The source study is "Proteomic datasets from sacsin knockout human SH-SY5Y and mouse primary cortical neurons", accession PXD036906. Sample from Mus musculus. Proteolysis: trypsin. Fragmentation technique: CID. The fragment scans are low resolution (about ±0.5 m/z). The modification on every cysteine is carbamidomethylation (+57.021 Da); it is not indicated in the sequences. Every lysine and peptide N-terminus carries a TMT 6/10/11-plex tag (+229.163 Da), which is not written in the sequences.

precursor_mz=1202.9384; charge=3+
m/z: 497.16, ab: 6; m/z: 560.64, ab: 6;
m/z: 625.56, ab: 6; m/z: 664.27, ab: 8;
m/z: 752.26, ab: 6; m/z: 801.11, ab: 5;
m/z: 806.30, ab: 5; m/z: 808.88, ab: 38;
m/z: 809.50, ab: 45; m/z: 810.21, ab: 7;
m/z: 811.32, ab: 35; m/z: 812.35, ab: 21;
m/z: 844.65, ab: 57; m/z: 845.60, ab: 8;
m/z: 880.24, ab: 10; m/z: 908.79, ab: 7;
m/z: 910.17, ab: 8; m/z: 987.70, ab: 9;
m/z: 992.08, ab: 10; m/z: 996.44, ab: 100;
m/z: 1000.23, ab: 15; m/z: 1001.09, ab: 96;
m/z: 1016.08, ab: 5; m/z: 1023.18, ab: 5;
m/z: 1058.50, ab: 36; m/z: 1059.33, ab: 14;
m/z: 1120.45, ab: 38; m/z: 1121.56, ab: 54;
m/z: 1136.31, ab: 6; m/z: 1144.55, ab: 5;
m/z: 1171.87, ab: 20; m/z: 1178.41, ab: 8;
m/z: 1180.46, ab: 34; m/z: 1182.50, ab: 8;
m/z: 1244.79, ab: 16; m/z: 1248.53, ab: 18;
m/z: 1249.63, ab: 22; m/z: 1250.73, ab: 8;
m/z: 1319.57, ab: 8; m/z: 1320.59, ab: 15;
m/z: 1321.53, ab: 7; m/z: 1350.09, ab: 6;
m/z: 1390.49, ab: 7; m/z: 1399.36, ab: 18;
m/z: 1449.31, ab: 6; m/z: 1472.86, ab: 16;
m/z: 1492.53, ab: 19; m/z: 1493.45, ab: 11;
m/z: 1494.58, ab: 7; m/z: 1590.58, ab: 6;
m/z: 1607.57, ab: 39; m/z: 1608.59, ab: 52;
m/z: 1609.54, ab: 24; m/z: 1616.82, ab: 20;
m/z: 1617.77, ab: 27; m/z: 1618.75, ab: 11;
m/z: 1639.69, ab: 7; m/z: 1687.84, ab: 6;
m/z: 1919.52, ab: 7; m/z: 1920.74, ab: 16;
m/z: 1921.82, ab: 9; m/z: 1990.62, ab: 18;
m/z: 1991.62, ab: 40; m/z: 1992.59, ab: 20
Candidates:
1. TPSSMENDSSNLDPSQAPSLAQPLVFSNSK, probability 99%
Chemical formula: C148[13C]8H250N38[15N]2O55S
Theoretical neutral mass: 3605.7925 Da
Error: +0.2 ppm
Explained intensity: 48%
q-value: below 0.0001
Residues the ladder does not order: T1-S9, N11-L12, P14-Q16, P18-L20, P23-V25, S27-K30
Fragment assignments:
664.27: y4
811.32: y5
1120.45: y8
560.64: y8++
1248.53: y9
1319.57: y10
1616.82: y13
808.88: y13++
1687.84: y14
844.65: y14++
1000.23: y17++
1058.50: y18++
1171.87: y20++
1178.41: b9
1492.53: b12
1607.57: b13
1990.62: b17
996.44: b17++
1144.55: b20++
1180.46: b21++
1249.63: y22-H2O++
497.16: b3-H2O
1590.58: b13-NH3
812.35: y5 13C
1493.45: b12 13C